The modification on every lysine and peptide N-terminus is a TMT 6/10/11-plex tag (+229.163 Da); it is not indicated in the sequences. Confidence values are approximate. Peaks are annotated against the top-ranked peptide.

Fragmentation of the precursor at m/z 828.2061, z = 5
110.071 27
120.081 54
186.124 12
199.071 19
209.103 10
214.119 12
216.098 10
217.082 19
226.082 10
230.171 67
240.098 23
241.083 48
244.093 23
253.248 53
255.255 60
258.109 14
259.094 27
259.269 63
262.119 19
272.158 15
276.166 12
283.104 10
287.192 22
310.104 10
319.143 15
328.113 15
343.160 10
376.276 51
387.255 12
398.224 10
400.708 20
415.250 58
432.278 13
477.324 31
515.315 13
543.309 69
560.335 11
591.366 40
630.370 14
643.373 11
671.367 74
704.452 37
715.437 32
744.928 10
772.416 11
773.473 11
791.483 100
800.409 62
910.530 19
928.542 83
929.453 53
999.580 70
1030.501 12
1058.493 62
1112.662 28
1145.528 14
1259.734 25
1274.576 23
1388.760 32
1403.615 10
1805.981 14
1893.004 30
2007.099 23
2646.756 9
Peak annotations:
  376.276 y1
  477.324 y2
  591.366 y3
  704.452 y4
  791.483 y5
  928.542 y6
  999.580 y7
  1112.662 y8
  1259.734 y9
  630.370 y9(2+)
  1805.981 y14
  1893.004 y15
  287.192 b1
  415.250 b2
  543.309 b3
  671.367 b4
  800.409 b5
  929.453 b6
  1058.493 b7
  1145.528 b8
  1274.576 b9
  1403.615 b10
  773.473 y5-H2O
  910.530 y6-H2O
  398.224 b2-NH3
  387.255 a2
  515.315 a3
  643.373 a4
  772.416 a5
  1030.501 a7
  186.124 internal NV-CO
  199.071 internal ES-H2O
  209.103 internal AH
  214.119 internal NV
  216.098 internal NT
  217.082 internal ES
  226.082 internal NE-H2O
  240.098 internal QE-H2O
  241.083 internal EE-H2O
  244.093 internal NE
  258.109 internal QE
  259.094 internal EE
  262.119 internal FN
  343.160 internal NVE
  110.071 imm. H
  120.081 imm. F
  230.171 cleaved tag
Best match: GQQQEEESEEQNEGNSVLSGFNVEFLAHSLNTK
Probability: 99%
Also possible: n/a
Monoisotopic mass: 4135.9976 Da
Mass error: -0.8 ppm
Share of listed intensity explained: 78%
Precursor neutral mass: 4135.994 Da

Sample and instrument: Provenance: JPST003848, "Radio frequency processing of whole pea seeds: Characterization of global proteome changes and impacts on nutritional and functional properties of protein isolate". The sample material stems from Lathyrus oleraceus subsp. oleraceus. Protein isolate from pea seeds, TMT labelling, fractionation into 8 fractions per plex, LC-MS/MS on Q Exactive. Experimental condition: material: seed protein isolate. Digestion of the proteins employed trypsin. Instrument for these spectra: Q Exactive.